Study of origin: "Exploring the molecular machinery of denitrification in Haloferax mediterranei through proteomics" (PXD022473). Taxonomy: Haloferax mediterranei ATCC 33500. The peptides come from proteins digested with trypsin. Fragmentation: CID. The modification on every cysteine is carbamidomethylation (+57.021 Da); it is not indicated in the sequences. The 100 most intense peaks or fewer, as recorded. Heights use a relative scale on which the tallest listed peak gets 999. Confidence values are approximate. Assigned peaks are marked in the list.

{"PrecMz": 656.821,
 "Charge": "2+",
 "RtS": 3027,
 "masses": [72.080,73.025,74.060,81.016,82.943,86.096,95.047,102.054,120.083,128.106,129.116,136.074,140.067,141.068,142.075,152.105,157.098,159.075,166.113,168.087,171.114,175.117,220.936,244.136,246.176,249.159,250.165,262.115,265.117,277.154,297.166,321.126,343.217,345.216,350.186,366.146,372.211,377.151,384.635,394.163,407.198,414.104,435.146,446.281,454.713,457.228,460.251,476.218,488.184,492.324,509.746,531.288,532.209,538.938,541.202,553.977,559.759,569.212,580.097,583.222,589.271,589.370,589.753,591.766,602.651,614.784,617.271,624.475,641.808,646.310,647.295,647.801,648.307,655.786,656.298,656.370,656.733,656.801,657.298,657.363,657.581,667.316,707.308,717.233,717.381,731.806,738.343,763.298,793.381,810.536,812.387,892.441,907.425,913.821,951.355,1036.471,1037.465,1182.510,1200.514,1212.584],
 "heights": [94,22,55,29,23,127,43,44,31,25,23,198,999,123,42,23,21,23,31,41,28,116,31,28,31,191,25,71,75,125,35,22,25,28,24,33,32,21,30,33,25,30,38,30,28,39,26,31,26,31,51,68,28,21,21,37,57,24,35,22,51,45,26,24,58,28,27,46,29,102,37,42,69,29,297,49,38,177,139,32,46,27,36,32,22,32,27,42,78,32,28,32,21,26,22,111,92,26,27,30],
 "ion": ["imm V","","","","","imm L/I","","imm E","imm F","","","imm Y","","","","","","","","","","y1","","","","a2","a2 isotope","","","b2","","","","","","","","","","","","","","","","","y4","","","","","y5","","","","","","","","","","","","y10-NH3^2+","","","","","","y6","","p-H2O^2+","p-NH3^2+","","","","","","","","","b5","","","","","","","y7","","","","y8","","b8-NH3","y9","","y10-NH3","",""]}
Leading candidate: LYENFDADAVR [strong]
Modifications: none; Chemical formula: C58H85N15O20; Calculated mass: 1311.6095 Da; Bond coverage: 7 of 10; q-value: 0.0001; From protein: Conserved Entner-Douderoff pathway protein (HFX_1555, I3R4V2); Residues: 10-20; Observed mass: 1311.627 Da; Residues whose order the peaks leave open: L1-Y2, D8-V10